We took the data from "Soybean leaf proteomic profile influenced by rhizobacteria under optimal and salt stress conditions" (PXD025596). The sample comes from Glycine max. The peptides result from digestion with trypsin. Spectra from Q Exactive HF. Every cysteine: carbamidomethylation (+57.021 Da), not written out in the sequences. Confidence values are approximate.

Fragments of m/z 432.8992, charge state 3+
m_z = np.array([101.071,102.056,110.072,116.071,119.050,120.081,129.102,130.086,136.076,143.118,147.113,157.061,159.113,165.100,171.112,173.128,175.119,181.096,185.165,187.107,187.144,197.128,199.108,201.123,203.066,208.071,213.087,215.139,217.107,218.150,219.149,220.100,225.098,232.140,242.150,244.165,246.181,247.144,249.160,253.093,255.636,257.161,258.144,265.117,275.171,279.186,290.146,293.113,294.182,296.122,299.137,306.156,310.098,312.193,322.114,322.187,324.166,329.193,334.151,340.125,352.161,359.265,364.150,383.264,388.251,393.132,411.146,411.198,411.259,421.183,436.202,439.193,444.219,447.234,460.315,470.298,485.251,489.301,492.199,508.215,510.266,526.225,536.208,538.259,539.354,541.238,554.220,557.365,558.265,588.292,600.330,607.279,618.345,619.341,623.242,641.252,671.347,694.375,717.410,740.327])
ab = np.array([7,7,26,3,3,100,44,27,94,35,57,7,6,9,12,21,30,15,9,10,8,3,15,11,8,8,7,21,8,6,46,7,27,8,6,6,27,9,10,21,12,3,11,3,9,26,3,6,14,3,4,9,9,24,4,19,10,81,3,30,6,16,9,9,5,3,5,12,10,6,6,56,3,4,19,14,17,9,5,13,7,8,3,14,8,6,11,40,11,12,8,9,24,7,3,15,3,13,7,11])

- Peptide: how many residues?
  Peptide length = 12 residues.

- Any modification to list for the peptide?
  Nope.

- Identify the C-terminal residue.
  K, lysine.

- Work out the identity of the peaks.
  110.07 is Imm-H, 129.10 is y(1)-H2O, 130.09 is y(1)-NH3, 147.11 is y(1), 159.11 is a(2), 187.11 is b(2), 220.10 is b(4)²⁺, 246.18 is y(2), 279.19 is y(5)²⁺, 294.18 is internal-PTL-H2O, 306.16 is b(3)-H2O, 312.19 is internal-PTL, 322.11 is internal-SHD-H2O, 324.17 is b(3), 340.13 is internal-SHD, 352.16 is internal-HDV, 359.27 is y(3), 411.20 is a(4), 411.26 is internal-PTLV, 421.18 is b(4)-H2O, 439.19 is b(4), 460.32 is y(4), 510.27 is a(5), 538.26 is b(5), 539.35 is y(5)-H2O, 557.37 is y(5), 607.28 is b(6)-H2O, 740.33 is b(7)

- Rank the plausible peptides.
  VSHDVSDPTLVK
P(correct): 99%

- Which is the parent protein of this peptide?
  Bet v I/Major latex protein domain-containing protein (LOC100499973, C6SYW1), residues 124 to 135.